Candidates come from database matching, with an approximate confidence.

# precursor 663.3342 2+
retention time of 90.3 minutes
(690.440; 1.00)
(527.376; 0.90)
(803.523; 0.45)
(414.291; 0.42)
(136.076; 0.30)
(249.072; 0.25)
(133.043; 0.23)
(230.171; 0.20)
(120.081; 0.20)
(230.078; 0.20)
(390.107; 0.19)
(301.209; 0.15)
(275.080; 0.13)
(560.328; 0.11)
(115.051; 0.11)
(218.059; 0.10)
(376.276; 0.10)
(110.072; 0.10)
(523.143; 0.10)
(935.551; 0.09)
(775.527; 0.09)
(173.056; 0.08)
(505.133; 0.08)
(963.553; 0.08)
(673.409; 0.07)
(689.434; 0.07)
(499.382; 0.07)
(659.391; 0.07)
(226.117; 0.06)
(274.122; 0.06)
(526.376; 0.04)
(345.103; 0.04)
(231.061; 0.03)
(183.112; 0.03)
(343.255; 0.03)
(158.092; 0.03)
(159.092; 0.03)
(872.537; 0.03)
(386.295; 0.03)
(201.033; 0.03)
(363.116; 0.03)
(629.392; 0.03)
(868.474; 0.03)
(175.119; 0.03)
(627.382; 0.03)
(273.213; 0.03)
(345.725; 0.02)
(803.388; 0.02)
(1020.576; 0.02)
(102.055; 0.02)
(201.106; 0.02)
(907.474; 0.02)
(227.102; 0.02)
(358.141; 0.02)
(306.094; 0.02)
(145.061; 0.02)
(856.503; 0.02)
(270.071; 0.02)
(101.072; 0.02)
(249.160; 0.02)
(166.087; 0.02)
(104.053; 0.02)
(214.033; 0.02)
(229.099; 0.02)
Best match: [TMT6plex]-ALLYLC[Carbamidomethyl]GGDD
Reliability: 99%
Lower-ranked matches: nothing close
PTMs: a TMT 6/10/11-plex tag on the N-terminus and carbamidomethylation on C6; Elemental formula: C55[13C]4H93N12[15N]O19S; Theoretical neutral mass: 1324.6536 Da; Explained intensity: 78%; Backbone bonds with an ion: 8 of 9; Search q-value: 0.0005; From protein: Annexin A2 (Anxa2, P07356); Residues: 330-339; Species: Mus musculus; Neutral mass: 1324.654 Da; Stretches of unproven order: none
Marked peaks:
(690.440; 1.00) (b(4))
(527.376; 0.90) (b(3))
(803.523; 0.45) (b(5))
(414.291; 0.42) (b(2))
(136.076; 0.30) (imm(Y))
(249.072; 0.25) (y(2))
(133.043; 0.23) (imm(C(cam)))
(230.171; 0.20) (tag ion)
(120.081; 0.20) (none)
(230.078; 0.20) (internal GGD)
(390.107; 0.19) (internal C[Carbamidomethyl]GGD)
(301.209; 0.15) (b(1))
(275.080; 0.13) (internal C[Carbamidomethyl]GG)
(560.328; 0.11) (none)
(115.051; 0.11) (internal GG)
(218.059; 0.10) (internal C[Carbamidomethyl]G)
(376.276; 0.10) (none)
(110.072; 0.10) (none)
(523.143; 0.10) (y(5))
(935.551; 0.09) (none)
(775.527; 0.09) (a(5))
(173.056; 0.08) (internal GD)
(505.133; 0.08) (y(5)-H2O)
(963.553; 0.08) (b(6))
(673.409; 0.07) (none)
(689.434; 0.07) (none)
(499.382; 0.07) (a(3))
(659.391; 0.07) (none)
(226.117; 0.06) (none)
(274.122; 0.06) (internal LC[Carbamidomethyl])
(526.376; 0.04) (none)
(345.103; 0.04) (y(4)-H2O)
(231.061; 0.03) (y(2)-H2O)
(183.112; 0.03) (none)
(343.255; 0.03) (none)
(158.092; 0.03) (none)
(159.092; 0.03) (none)
(872.537; 0.03) (none)
(386.295; 0.03) (a(2))
(201.033; 0.03) (none)
(363.116; 0.03) (y(4))
(629.392; 0.03) (none)
(868.474; 0.03) (none)
(175.119; 0.03) (none)
(627.382; 0.03) (none)
(273.213; 0.03) (a(1))
(345.725; 0.02) (none)
(803.388; 0.02) (none)
(1020.576; 0.02) (b(7))
(102.055; 0.02) (none)
(201.106; 0.02) (none)
(907.474; 0.02) (none)
(227.102; 0.02) (none)
(358.141; 0.02) (none)
(306.094; 0.02) (y(3))
(145.061; 0.02) (internal GD-CO)
(856.503; 0.02) (none)
(270.071; 0.02) (none)
(101.072; 0.02) (none)
(249.160; 0.02) (none)
(166.087; 0.02) (none)
(104.053; 0.02) (none)
(214.033; 0.02) (none)
(229.099; 0.02) (none)

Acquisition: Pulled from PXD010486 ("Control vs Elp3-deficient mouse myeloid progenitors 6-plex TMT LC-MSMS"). Sample origin: Mus musculus. FACS-sorted Lin- Sca1- Kit+ cells; RIPA lysis, methanol-chloroform precipitation, TCEP/iodoacetamide, trypsin; TMT 6-plex labelling, offline C18 reversed-phase fractionation into 10 pools; nanoLC C18, Q Exactive Plus, top-20 DDA HCD. Experimental condition: material: bone marrow myeloid progenitor cells (Lineage- Sca1- Kit+); genotypes mixed: control (Elp3 floxed) and Elp3-deficient (Elp3 floxed vav-iCre), 3 each. The proteins were cleaved with trypsin.